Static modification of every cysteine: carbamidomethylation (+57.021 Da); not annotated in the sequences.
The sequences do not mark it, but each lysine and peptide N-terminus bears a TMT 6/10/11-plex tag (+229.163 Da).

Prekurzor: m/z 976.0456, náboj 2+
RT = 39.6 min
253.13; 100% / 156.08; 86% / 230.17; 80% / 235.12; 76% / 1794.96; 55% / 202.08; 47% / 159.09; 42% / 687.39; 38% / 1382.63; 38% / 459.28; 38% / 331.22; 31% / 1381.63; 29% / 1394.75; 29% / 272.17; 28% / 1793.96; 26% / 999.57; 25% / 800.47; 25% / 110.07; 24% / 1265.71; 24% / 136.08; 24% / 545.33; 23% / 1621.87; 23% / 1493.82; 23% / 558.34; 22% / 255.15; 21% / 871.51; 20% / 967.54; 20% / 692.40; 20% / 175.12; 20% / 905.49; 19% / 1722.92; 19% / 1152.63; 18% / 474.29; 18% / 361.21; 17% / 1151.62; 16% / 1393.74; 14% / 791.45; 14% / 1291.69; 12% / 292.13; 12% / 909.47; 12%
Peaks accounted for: y1 175.12 | y2 272.17 | y9 1151.62 | y11 1393.74 | b1 331.22 | b2 459.28 | b3 558.34 | b4 687.39 | b5 800.47 | b6 871.51 | b7 999.57 | y2-NH3 255.15 | precursor-NH3^2 967.54 | Imm-Y 136.08 | cleaved tag 230.17 | y9 13C 1152.63
Call: TQVELAQYQYLLPR, near certain, 99%
Mods: only the fixed ones
Elemental formula: C87[13C]4H144N21[15N]O25
Monoisotopic mass: 1950.0778 Da
Cleavages seen: 9 of 13
Neutral mass: 1950.077 Da
Order taken from the database: Y8-L12

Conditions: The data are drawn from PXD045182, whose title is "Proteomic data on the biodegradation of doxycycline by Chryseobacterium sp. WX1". The sample was sourced from Chryseobacterium sp. P567. Sample conditions: strain: WX1; material: cells; time: 24 h; medium: doxycycline degradation medium. The protein sample was treated with trypsin for digestion. Instrument: Orbitrap Exploris 480, HCD.